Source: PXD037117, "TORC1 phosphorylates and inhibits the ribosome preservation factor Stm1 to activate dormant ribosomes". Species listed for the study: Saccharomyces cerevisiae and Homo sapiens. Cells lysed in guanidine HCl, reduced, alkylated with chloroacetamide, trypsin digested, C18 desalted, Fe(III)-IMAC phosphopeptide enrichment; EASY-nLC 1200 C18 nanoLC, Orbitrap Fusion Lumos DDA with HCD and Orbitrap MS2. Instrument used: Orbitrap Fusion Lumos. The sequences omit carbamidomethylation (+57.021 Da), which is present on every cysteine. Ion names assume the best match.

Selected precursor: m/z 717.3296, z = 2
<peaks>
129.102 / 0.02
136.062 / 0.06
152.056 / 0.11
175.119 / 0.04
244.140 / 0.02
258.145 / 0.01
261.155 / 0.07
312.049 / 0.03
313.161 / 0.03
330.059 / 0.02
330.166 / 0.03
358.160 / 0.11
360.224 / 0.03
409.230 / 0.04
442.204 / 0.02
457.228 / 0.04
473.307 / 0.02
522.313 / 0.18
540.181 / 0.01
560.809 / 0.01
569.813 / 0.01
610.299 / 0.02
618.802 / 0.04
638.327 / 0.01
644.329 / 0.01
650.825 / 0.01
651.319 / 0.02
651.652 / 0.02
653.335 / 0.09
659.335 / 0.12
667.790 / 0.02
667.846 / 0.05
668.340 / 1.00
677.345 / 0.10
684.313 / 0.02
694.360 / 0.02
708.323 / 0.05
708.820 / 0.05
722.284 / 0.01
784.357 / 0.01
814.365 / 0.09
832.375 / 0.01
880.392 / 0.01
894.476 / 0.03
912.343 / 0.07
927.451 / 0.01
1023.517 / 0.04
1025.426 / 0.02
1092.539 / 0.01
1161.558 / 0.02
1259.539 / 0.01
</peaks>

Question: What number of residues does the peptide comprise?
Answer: Length: 12 residues.

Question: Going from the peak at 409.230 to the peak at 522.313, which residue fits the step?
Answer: Difference 113.083, in line with leucine or isoleucine (L/I) (residue mass 113.084).

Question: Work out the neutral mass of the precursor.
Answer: Multiplying (m/z − 1.00728) by 2 gives a neutral mass of 1432.645 Da.

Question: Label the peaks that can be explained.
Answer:
175.119,y1
409.230,y3
522.313,y4
694.360,y6
894.476,y8
1023.517,y9
244.140,b2
540.181,b4
912.343,b8
1025.426,b9
1259.539,b11
1092.539,y10-H3PO4
313.161,b3-H3PO4
442.204,b4-H3PO4
722.284,b6-H2O
814.365,b8-H3PO4
927.451,b9-H3PO4
1161.558,b11-H3PO4
668.340,p-H3PO4++
708.323,p-H2O++
708.820,p-NH3++
258.145,int SIG
330.166,int ESI

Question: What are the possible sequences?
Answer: RSS[Phospho]ESIGDLPHR, 95%; alternatively RS[Phospho]SESIGDLPHR, 5%
The site of the modification is ambiguous.